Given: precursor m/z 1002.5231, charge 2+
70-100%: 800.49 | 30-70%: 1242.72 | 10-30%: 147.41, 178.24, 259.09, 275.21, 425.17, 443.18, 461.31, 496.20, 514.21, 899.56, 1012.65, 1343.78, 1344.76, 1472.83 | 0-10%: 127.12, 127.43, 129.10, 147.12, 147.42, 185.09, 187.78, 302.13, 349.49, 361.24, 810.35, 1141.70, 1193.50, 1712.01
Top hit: EETTAETTEIVPEISVKK (0.99)
Modifications: none | Calculated mass: 2003.0310 Da | Precursor mass error: +0.3 ppm | Matched intensity: 64% | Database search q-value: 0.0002 | Source protein: Uncharacterized protein LOC113497167 isoform X2 (LOC113497167, A0A7E5VVM4) | Location: 265-282
Annotated peaks: y7 = 800.49, y11 = 1242.72, y4 = 461.31, y12 = 1343.78, y13 = 1472.83, y9 = 1012.65, y8 = 899.56, b5-H2O = 514.21, y2 = 275.21, b4-H2O = 443.18, b2 = 259.09, y10 = 1141.70, internal-TAE = 302.13, y1-H2O = 129.10

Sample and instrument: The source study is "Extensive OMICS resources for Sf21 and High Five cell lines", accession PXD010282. The study's record names Spodoptera frugiperda and Trichoplusia ni. Proteins were subjected to digestion with trypsin. Fragment peaks have been charge-reduced to 1+ wherever their charge could be determined.